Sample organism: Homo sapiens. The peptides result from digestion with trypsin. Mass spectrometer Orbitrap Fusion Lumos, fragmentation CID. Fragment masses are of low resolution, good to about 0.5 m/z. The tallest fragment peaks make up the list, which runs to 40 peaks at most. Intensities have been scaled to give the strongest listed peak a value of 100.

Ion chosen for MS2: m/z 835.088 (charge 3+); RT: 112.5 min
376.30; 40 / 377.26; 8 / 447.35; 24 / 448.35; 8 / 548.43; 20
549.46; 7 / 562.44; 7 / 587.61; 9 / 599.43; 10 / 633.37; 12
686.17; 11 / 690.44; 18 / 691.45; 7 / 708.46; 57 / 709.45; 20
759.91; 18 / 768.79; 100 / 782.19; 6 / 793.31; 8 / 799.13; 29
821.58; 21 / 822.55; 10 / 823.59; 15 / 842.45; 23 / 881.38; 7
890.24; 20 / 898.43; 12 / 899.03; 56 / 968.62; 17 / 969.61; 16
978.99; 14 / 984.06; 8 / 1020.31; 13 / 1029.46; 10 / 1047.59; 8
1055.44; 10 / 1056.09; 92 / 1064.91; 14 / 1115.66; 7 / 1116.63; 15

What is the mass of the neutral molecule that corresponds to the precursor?
Applying (m/z − 1.00728) × 3 yields 2502.242 Da.

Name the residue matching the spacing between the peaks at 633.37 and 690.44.
Observed 57.07, residue mass 57.02, matched to glycine (G).

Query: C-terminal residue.
K, lysine.

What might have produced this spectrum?
[TMT6plex]-M[Oxidation]ANAGPNTNGSQFFIC[Carbamidomethyl]TAK[TMT6plex]
Match probability: 99%

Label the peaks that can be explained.
b13 2+ (768.79); y4 (708.46); y1 (376.30); y2 (447.35); y5 (821.58); y3 (548.43); y4 M+1 (709.45); b5 (690.44); y6 (968.62); b9 (1116.63); b18 2+ (1064.91); b4 (633.37); b15 2+ or y14-H2O 2+ (898.43); y5 M+1 (822.55); b17 2+ (1029.46); b10 2+ (587.61); b2 (448.35); y3 M+1 (549.46); b3 (562.44); y7 (1115.66)

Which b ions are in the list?
b2, b3, b4, b5, b9, b10, b13, b17 and b18.